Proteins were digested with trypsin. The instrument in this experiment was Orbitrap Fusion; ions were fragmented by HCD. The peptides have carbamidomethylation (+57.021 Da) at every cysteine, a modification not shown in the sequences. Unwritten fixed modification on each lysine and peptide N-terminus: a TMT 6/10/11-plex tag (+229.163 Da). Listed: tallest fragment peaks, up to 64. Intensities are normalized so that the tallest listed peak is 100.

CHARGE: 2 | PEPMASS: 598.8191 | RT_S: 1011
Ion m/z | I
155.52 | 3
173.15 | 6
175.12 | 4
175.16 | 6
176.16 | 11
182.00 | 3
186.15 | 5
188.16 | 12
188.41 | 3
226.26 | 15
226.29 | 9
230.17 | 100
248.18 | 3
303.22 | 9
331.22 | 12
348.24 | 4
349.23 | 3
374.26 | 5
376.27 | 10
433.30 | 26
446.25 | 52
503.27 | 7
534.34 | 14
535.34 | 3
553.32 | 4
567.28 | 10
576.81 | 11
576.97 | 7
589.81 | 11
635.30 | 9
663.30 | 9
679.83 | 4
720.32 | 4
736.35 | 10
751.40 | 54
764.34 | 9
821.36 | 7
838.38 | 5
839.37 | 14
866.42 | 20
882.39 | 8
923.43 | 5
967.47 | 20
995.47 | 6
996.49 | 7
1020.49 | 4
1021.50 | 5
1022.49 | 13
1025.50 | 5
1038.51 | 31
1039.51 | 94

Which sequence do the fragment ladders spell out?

The precursor at m/z 598.8191 with charge 2+ has a neutral mass of 1195.624 Da.

y series | from C-terminus | start H2O + H+ (19.018):
y1 376.27: +357.25 = K(+229.16)
y2 433.30: +57.03 = G
y3 534.34: +101.04 = T
y5 751.40: +217.06 = possibly C(+57.02) + G (order not shown)
y6 866.42: +115.02 = D
Last y -> MH+ (whole peptide): 330.21 = T with the terminal +229.16

Reading the b ions from the N-terminus, with a proton (1.007) as the start:
b1 331.22: +330.21 = T with the terminal +229.16
b2 446.25: +115.03 = D
b3 503.27: +57.02 = G
b4 663.30: +160.03 = C(+57.02)
b5 764.34: +101.04 = T
b6 821.36: +57.02 = G
How far from the last b ion to MH+ minus water? 357.26 = K(+229.16)

The spectrum is assigned to TDGCTGK, calculated mass 1195.627 Da.

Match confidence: 99%
Peak assignments: tag ion at 230.17, y5 at 751.40, b2 at 446.25, y2 at 433.30, y6 at 866.42, y3 at 534.34, b1 at 331.22, p-H2O++ at 589.81, y1 at 376.27, a5 at 736.35, b5 at 764.34, a1 at 303.22, b4 at 663.30, a4 at 635.30, b3 at 503.27, b6 at 821.36